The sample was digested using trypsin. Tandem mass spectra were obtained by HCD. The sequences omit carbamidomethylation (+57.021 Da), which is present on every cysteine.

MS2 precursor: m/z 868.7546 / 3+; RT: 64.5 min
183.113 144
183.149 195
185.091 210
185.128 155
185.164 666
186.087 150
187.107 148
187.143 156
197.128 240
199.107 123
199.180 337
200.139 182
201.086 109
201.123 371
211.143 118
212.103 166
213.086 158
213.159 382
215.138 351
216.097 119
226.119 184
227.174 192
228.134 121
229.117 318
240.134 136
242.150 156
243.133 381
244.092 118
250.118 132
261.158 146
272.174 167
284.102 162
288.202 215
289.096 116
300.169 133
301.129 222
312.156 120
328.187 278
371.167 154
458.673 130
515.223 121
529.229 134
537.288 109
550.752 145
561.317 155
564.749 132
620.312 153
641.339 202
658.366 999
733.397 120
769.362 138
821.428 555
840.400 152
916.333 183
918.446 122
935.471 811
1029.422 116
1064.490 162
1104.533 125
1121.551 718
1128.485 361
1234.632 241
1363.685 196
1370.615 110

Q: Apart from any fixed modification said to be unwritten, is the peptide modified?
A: Yes, the peptide carries oxidation on M4.

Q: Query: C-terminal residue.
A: Arginine, i.e. R.

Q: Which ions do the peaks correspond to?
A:
* 288.202 = y2
* 561.317 = y4
* 658.366 = y5
* 821.428 = y6
* 935.471 = y7
* 1121.551 = y8
* 1234.632 = y9
* 1363.685 = y10
* 918.446 = y15^2
* 213.159 = b2
* 769.362 = b7
* 840.400 = b8
* 529.229 = b10^2
* 1128.485 = b11
* 564.749 = b11^2
* 1370.615 = b13
* 641.339 = y5-NH3
* 1104.533 = y8-NH3
* 1064.490 = b11-CH4SO
* 185.164 = a2
* 185.091 = internal PS
* 185.128 = internal AL
* 187.107 = internal VS
* 215.138 = internal LE-CO
* 242.150 = internal GAL
* 243.133 = internal LE
* 272.174 = internal LW-CO
* 289.096 = internal ACG
* 300.169 = internal LW
* 301.129 = internal WN

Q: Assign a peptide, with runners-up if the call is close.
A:
1) LVSM(+15.99)GHQACGALELWNYPSWLR 99%

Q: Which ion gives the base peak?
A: m/z 658.366 is assigned as y5, that is, the last 5 residues (PSWLR), charge 1+.

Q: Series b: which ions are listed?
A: b2, b7, b8, b10, b11 and b13.

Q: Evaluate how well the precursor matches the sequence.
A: A theoretical m/z of 868.7544 puts the error at +0.2 ppm.